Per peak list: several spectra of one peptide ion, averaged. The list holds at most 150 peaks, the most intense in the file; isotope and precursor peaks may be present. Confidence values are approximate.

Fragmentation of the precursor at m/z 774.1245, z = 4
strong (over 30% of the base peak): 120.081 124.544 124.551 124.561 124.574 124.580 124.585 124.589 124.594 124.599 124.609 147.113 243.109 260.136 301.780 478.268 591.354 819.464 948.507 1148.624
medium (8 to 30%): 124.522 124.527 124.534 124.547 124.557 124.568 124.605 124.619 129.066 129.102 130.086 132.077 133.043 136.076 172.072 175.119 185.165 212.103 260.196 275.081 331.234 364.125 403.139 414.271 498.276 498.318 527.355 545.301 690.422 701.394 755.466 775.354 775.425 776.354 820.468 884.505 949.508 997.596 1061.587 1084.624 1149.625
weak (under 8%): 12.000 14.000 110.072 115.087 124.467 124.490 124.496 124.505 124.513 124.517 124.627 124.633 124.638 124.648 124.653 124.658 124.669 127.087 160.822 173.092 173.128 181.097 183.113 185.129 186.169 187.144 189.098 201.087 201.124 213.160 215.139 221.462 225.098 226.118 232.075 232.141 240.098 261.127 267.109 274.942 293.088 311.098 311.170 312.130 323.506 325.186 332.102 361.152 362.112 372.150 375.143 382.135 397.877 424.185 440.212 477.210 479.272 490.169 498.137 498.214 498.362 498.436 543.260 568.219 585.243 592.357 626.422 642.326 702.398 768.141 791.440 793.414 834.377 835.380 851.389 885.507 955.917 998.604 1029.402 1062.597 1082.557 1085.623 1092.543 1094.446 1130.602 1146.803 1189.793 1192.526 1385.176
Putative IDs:
1. GARQVEGAM[+15.9949]N[+0.9840]GIGERAGNC[+57.0215]SLEEVIM[+15.9949]AIK [fair]
2. GARQVEGAM[+15.9949]NGIGERAGN[+0.9840]C[+57.0215]SLEEVIM[+15.9949]AIK [speculative]
Taxon: Escherichia coli
What each peak is, assuming the first: {"129.066": "b(2)", "129.102": "y(1)-H2O", "130.086": "y(1)-NH3", "133.043": "C(cam) immonium", "147.113": "y(1)", "260.196": "y(2)", "331.234": "y(3)", "414.271": "y(4)-CH4SO", "478.268": "y(4)", "479.272": "y(4) 13C", "527.355": "y(5)-CH4SO", "591.354": "y(5)", "592.357": "y(5) 13C", "626.422": "y(6)-CH4SO", "690.422": "y(6)", "755.466": "y(7)-CH4SO", "819.464": "y(7)", "820.468": "y(7) 13C", "884.505": "y(8)-CH4SO", "885.507": "y(8)-CH4SO 13C", "948.507": "y(8)", "949.508": "y(8) 13C", "997.596": "y(9)-CH4SO", "998.604": "y(9)-CH4SO 13C", "1061.587": "y(9)", "1062.597": "y(9) 13C", "1084.624": "y(10)-CH4SO", "1085.623": "y(10)-CH4SO 13C", "1130.602": "y(10)-H2O", "1148.624": "y(10)", "1149.625": "y(10) 13C"}

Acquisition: The sample was taken from Escherichia coli. Precursors were fragmented using HCD.